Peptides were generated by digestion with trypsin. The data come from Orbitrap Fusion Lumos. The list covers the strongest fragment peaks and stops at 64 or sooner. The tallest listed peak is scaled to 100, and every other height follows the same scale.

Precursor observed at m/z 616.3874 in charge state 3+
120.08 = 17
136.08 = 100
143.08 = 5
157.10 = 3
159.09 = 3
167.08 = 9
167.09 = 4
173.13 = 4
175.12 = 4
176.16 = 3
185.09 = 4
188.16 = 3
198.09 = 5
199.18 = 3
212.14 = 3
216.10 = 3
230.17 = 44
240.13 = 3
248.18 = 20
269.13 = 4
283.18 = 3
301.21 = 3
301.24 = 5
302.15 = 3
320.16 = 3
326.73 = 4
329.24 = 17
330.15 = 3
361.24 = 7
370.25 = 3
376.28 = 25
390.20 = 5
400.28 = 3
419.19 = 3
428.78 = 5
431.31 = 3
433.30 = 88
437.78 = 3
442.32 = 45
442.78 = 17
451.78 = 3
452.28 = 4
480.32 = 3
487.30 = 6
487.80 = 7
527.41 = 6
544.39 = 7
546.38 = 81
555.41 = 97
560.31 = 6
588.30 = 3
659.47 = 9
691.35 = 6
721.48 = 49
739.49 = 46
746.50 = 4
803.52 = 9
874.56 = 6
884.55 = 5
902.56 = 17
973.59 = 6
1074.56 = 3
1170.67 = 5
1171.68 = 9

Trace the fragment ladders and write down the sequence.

The 3+ precursor ion, m/z 616.3874, has neutral mass 1846.140 Da.

The y ions, taken from the C-terminus, build up from water plus a proton (19.018):
y1 376.28: +357.26 = K(+229.16)
y2 433.30: +57.02 = G
y3 546.38: +113.08 = L/I
y4 659.47: +113.09 = L/I
y5 746.50: +87.03 = S
y6 803.52: +57.02 = G
y7 874.56: +71.04 = A
From the last y ion to the whole peptide (MH+): 972.59 = residues left unassigned

b ladder, read from the N-terminal end, beginning with a proton (1.007):
b1 329.24: +328.23 = V with the terminal +229.16
b2 442.32: +113.08 = L/I
b3 555.41: +113.09 = L/I
b5 739.49: +184.08 = possibly P + S (order not shown)
b6 902.56: +163.07 = Y
b7 973.59: +71.03 = A

So far the sequence reads [+229.1629]-VLL[184.08 Da]YAAGSLLGK[+229.1629], with masses in place of the unread parts. Read L as L or I.

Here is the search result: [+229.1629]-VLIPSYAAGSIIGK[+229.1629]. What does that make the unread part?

PS accounts for the 184.08 gap (calc. 184.085).
Whole peptide: calculated 1846.133 Da, measured 1846.140.

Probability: 99%
Fragment assignments: 376.28 [y1], 433.30 [y2], 546.38 [y3], 659.47 [y4], 746.50 [y5], 803.52 [y6], 874.56 [y7], 437.78 [y7^2+], 329.24 [b1], 442.32 [b2], 555.41 [b3], 739.49 [b5], 902.56 [b6], 973.59 [b7], 428.78 [y7-H2O^2+], 721.48 [b5-H2O], 884.55 [b6-H2O], 1170.67 [b10-H2O], 301.24 [a1], 527.41 [a3], 143.08 [int(AA)], 157.10 [int(PS-CO)], 167.08 [int(PS-H2O)], 185.09 [int(PS)], 198.09 [int(AGS-H2O)], 216.10 [int(AGS)], 419.19 [int(PSYA)], 136.08 [Y immonium], 230.17 [tag ion]